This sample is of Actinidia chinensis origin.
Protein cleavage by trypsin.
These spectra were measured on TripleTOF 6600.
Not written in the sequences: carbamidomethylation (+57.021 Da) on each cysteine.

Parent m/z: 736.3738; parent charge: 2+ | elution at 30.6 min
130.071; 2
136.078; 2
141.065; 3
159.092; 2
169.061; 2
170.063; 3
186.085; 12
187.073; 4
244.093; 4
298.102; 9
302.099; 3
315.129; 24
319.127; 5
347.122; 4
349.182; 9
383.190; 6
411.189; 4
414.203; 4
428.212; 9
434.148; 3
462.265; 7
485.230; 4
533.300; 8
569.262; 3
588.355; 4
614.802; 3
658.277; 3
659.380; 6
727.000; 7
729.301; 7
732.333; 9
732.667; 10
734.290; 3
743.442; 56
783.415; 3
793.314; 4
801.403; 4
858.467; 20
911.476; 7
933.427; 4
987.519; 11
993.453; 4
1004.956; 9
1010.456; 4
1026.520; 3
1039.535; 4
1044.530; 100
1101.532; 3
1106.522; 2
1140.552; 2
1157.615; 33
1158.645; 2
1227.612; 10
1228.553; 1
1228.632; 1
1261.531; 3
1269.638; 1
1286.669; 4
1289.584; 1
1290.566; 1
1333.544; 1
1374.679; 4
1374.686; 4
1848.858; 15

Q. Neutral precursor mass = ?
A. Evaluating 2 × (m/z − 1.00728) gives 1470.733 Da.

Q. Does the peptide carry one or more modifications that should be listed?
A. No, none.

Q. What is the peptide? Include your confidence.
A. ANELGEDPLALSSR
Confidence in the match: 99%
Lower-ranked matches: none found

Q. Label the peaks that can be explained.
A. 349.182 is y3; 462.265 is y4; 533.300 is y5; 743.442 is y7; 858.467 is y8; 987.519 is y9; 1044.530 is y10; 1157.615 is y11; 1286.669 is y12; 186.085 is b2; 315.129 is b3; 428.212 is b4; 485.230 is b5; 729.301 is b7; 1026.520 is y10-H2O; 1269.638 is y12-NH3; 169.061 is b2-NH3; 298.102 is b3-NH3; 411.189 is b4-NH3; 993.453 is b10-NH3; 1106.522 is b11-NH3; 187.073 is internal GE; 244.093 is internal NE; 302.099 is internal GED

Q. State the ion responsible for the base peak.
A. It is y10 at m/z 1044.530: the last 10 residues (GEDPLALSSR), charge 1+.